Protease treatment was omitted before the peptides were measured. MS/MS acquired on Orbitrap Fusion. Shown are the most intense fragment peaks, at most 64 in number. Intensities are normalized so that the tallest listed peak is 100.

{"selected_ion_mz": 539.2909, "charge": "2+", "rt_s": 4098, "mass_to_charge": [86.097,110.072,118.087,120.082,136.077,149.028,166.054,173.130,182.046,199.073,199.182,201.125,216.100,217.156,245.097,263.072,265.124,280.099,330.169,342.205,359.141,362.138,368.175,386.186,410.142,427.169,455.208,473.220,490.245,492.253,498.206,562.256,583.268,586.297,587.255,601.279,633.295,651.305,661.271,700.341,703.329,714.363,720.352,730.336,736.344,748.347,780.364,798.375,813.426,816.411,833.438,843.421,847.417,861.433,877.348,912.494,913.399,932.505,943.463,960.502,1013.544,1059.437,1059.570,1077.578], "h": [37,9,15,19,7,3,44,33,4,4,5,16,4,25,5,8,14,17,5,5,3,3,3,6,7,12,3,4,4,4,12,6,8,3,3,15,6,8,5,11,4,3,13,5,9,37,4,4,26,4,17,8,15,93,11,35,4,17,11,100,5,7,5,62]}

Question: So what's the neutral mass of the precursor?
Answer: 1076.567 Da = 2 × (m/z − 1.00728).

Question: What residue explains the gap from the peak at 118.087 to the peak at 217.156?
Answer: A difference of 99.069 is observed; it matches valine (V), residue mass 99.068.

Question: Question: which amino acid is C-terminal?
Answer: Valine, V.

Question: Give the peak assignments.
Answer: 86.097 L/I immonium, 110.072 H immonium, 118.087 y1, 120.082 F immonium, 216.100 int(SQ), 217.156 y2, 368.175 b3-H2O, 386.186 b3, 455.208 b4-H2O, 473.220 b4, 583.268 b5-H2O, 601.279 b5, 720.352 a6, 730.336 b6-H2O, 748.347 b6, 833.438 a7, 843.421 b7-H2O, 861.433 b7, 912.494 y8-H2O, 932.505 a8, 960.502 b8, 1077.578 parent

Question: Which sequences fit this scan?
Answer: FTHSQFIVV
Estimated confidence: firm, 99%
Likely co-fragmented peptide: SLESYAFNM[Oxidation]/2 at m/z 539.23, with 166.054 y1, 201.125 b2, 280.099 y2, 330.169 b3, 427.169 y3, 498.206 y4, 651.305 b6, 661.271 y5, 798.375 b7, 877.348 y7